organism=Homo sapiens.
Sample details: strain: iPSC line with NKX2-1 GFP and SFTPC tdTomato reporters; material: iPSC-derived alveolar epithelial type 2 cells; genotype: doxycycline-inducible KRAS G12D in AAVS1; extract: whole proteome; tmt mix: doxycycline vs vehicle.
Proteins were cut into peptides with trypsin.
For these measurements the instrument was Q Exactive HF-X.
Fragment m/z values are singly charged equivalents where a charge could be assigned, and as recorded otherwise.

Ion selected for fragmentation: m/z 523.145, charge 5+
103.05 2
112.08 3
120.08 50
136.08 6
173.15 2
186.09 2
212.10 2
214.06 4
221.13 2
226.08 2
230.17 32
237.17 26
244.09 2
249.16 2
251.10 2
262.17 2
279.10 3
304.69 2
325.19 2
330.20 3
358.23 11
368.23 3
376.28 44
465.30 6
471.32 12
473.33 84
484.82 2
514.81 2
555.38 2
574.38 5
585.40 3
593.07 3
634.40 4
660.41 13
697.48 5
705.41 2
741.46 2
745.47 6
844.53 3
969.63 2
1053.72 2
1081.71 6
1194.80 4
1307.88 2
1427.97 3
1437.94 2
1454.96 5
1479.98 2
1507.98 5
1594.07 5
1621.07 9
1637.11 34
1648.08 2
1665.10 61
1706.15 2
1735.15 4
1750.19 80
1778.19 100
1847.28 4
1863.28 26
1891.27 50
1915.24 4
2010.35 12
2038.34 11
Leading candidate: [+229.1629]-QILLPFRK[+229.1629]PLIIFTPK[+229.1629]
Confidence: 0.99
Modifications: a TMT 6/10/11-plex tag on the N-terminus, a TMT 6/10/11-plex tag on K8 and a TMT 6/10/11-plex tag on K16
Formula: C120[13C]12H218N25[15N]3O25
Monoisotopic mass: 2610.6962 Da
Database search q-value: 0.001
Order taken from the database: P5-K8, P9-L10
Identified fragments: 376.28: y1, 473.33: y2, 237.17: y2 2+, 574.38: y3, 1915.24: y12, 358.23: b1, 471.32: b2, 697.48: b4, 1454.96: b8, 1665.10: b10, 1778.19: b11, 1891.27: b12, 2038.34: b13, 1437.94: b8-NH3, 1648.08: b10-NH3, 1637.11: a10, 1750.19: a11, 1863.28: a12, 2010.35: a13, 120.08: imm. F, 230.17: tag ion